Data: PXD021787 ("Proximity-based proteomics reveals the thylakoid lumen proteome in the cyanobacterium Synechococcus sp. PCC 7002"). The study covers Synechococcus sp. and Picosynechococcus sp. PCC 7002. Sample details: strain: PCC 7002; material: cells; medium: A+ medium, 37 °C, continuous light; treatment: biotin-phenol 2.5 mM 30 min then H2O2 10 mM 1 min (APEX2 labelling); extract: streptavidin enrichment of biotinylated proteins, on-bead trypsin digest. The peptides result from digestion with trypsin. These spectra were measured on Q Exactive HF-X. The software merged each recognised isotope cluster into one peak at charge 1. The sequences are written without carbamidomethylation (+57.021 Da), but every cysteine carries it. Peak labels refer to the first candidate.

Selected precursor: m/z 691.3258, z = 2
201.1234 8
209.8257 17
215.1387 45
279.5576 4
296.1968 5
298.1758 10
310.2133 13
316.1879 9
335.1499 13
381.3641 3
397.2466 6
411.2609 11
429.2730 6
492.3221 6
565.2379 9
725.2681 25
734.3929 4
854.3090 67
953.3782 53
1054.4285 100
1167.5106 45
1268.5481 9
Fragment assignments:
int. TV	201.12
b2+	215.14
int. TIT-H2O	298.18
b3-H2O+	310.21
int. TIT	316.19
y2+	335.15
b4-H2O+	411.26
b4+	429.27
y4+	565.24
y5+	725.27
y6+	854.31
y7+	953.38
y8+	1054.43
y9+	1167.51
y10+	1268.55
Assignment: ITITVECTECR
Estimated probability: 0.99
Modified residues: only the fixed ones; Monoisotopic mass: 1380.6377 Da; Precursor error: -0.5 ppm; Backbone bonds with an ion: 8 of 10; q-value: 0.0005